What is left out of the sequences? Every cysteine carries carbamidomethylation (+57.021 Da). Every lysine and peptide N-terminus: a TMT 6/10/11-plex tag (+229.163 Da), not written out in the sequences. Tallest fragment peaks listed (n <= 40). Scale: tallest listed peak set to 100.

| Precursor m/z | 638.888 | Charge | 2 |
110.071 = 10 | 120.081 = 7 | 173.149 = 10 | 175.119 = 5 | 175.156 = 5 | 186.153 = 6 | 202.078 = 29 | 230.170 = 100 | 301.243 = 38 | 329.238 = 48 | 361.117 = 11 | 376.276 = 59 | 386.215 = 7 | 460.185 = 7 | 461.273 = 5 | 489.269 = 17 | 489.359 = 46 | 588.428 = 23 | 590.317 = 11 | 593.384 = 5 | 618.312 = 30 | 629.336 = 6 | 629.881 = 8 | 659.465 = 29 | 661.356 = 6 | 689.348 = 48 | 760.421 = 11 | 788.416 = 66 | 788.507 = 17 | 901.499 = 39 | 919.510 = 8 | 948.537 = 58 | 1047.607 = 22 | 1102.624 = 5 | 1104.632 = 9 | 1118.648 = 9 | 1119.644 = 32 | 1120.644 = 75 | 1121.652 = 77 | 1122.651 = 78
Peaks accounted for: 376.276 [y(1) +K]; 489.359 [y(2) +I]; 588.428 [y(3) +V]; 659.465 [y(4) +A]; 788.507 [y(5) +E]; 948.537 [y(6) +C]; 329.238 [b(1) +V]; 489.269 [b(2) +C]; 618.312 [b(3) +E]; 689.348 [b(4) +A]; 788.416 [b(5) +V]; 901.499 [b(6) +I]; 301.243 [a(1)]; 461.273 [a(2)]; 590.317 [a(3)]; 661.356 [a(4)]; 760.421 [a(5)]; 629.881 [precursor-H2O++]; 361.117 [internal-CEA]; 460.185 [internal-CEAV]; 230.170 [whole tag]
Suggested sequence: VCEAVIK (0.99)
Modifications: only the fixed ones; Share of listed intensity explained: 63%; Bonds covered: 6 of 6

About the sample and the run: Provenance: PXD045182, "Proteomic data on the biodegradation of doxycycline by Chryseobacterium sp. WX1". Species of origin: Chryseobacterium sp. P567. Conditions of this sample: strain: WX1; material: cells; time: 24 h; medium: doxycycline degradation medium. Proteins were subjected to digestion with trypsin. Which instrument and fragmentation? Orbitrap Exploris 480 and HCD.